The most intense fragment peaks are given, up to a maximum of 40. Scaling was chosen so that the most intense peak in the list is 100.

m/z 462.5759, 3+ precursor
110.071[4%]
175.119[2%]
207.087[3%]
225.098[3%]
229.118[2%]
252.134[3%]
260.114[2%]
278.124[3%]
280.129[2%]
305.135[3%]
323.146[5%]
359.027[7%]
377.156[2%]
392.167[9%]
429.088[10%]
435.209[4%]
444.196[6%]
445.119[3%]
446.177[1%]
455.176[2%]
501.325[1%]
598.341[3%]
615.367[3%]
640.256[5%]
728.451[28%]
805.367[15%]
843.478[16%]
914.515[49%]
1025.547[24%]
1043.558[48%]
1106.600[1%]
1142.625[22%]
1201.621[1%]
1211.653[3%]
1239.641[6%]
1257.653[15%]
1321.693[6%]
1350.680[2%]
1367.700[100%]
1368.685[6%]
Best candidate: QS[Formyl]VEADINGLRR
Probability correct: 85%
Alternatives: nothing close
PTMs: formylation on S2
Chemical formula: C56H96N20O21
Theoretical neutral mass: 1384.7059 Da
Share of listed intensity explained: 53%
Cleavages seen: 9 of 11
Observed mass: 1384.706 Da
Order not shown by the fragments: G9-R11
Labelled peaks:
mz,ion
175.119,y1
229.118,internal-VE
455.176,b4-NH3
501.325,y4
598.341,y5-NH3
615.367,y5
640.256,b6-H2O
728.451,y6
843.478,y7
914.515,y8
1025.547,y9-H2O
1043.558,y9
1142.625,y10
1239.641,y11-H2O
1257.653,y11

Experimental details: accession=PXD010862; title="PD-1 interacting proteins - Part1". Origin (species): Mus musculus. The study identifies proteins interacting with the coinhibitory receptor PD-1 in primary mouse CD4+ effector T cells by affinity purification of endogenously Twin-Strep-tagged PD-1 followed by mass spectrometry. Cells from PD-1-OST knock-in mice and from wild-type control mice were left unstimulated or treated with pervanadate for 2, 5 or 15 min, in three independent biological replicates. Sample conditions: material: CD4+ effector T cells; extract: Strep-Tactin affinity purification of PD-1 complexes. Proteolysis was carried out with trypsin. Spectra from Orbitrap Fusion Lumos. Charge deconvolution was applied to those fragments whose charge was readable.